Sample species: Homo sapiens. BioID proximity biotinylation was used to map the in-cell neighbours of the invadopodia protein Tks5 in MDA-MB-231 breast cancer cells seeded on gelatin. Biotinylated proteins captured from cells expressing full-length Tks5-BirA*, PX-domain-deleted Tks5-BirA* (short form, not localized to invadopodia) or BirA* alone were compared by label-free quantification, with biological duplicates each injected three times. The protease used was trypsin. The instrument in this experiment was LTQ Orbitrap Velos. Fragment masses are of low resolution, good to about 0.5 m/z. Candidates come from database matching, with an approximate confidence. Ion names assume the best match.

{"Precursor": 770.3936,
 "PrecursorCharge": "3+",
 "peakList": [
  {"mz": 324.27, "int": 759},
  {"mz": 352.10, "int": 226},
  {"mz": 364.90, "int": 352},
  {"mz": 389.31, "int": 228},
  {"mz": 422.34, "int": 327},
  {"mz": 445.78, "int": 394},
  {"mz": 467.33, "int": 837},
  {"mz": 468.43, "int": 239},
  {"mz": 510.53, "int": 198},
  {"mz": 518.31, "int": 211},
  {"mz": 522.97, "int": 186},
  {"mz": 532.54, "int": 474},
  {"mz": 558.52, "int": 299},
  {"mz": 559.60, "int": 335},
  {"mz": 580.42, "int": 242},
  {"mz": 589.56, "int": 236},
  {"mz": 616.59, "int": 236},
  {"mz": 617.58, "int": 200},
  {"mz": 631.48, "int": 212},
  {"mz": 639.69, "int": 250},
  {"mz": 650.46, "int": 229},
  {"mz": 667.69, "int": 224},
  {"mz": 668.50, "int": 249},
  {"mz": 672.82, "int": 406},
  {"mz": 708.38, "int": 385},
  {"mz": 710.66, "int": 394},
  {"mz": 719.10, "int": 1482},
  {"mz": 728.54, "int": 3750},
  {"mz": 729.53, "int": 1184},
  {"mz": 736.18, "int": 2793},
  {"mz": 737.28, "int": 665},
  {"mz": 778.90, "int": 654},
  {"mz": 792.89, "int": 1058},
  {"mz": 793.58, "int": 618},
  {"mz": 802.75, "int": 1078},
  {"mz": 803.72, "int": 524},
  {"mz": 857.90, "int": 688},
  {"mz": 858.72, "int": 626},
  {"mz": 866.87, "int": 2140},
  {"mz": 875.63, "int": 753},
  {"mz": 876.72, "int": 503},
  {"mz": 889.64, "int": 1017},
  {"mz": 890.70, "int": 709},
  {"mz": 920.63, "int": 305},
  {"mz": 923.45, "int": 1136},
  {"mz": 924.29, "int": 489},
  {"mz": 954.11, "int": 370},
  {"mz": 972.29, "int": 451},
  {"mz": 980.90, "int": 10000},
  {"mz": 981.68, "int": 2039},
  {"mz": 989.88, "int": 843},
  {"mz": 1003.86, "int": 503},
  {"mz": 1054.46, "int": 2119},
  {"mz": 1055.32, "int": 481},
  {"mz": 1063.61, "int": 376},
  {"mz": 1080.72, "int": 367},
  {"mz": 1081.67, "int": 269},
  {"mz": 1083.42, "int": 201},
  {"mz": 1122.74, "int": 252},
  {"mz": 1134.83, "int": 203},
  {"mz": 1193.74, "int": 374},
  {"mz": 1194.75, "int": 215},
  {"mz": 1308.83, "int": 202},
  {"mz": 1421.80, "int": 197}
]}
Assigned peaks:
- y8, 889.64
- y15++, 875.63
- b9, 1063.61
- y13-H2O++, 728.54
- y14-H2O++, 792.89
- y15-H2O++ or y15-NH3++, 866.87
- y8 iso1, 890.70
Possible peptides: {"(cam)-SLSQSFENLLDEPAYGLIQK": 0.20, "SLSQSFE(cam)NLLDEPAYGLIQK": 0.10}
Neutral mass: 2308.159 Da